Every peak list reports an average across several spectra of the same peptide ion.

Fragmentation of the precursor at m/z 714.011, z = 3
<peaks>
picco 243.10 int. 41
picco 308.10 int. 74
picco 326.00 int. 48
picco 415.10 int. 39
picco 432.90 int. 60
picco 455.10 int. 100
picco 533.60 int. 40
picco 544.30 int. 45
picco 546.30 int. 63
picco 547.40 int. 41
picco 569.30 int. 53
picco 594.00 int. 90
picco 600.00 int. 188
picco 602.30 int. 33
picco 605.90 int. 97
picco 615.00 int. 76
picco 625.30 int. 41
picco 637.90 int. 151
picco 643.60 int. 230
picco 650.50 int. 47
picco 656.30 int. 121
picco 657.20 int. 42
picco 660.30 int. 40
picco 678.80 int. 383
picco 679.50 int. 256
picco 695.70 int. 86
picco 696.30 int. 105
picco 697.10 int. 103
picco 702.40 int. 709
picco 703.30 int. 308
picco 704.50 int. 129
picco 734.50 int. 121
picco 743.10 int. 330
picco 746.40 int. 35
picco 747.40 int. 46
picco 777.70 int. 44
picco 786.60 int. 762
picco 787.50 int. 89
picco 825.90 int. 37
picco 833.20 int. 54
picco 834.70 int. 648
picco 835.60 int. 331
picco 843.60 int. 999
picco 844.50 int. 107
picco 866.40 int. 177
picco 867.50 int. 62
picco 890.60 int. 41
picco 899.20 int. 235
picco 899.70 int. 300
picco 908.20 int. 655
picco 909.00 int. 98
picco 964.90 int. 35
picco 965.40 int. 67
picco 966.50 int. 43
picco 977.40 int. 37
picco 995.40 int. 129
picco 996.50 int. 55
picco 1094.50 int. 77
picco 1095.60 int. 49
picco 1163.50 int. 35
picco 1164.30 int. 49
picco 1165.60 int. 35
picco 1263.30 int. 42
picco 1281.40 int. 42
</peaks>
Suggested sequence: Q(pyro)TIENSQGAYQEAFDISKK (99%)
Modified residues: cyclisation to pyroglutamate on Q1
Molecular formula: C93H142N24O34
Monoisotopic mass: 2139.0120 Da
Share of listed intensity explained: 52%
Cleavages seen: 11 of 18
Protein: 14-3-3 protein theta (Ywhaq, P68255)
Fragment annotation:
843.60	y15 2+
786.60	y14 2+
702.40	b13 2+
908.20	y16 2+
678.80	y12 2+
743.10	y13 2+
899.20	y16-H2O 2+
643.60	y17 3+
656.30	b6
455.10	b4
605.90	y16 3+ or y10-H2O 2+
615.00	y10 2+
308.10	b3-H2O
569.30	b5
326.00	b3
650.50	y11 2+
657.20	b6 M+1
533.60	y9 2+
602.30	b11 2+

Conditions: Organism: Rattus norvegicus. Fragmented using CID. The fragment scans are low resolution (about ±0.5 m/z).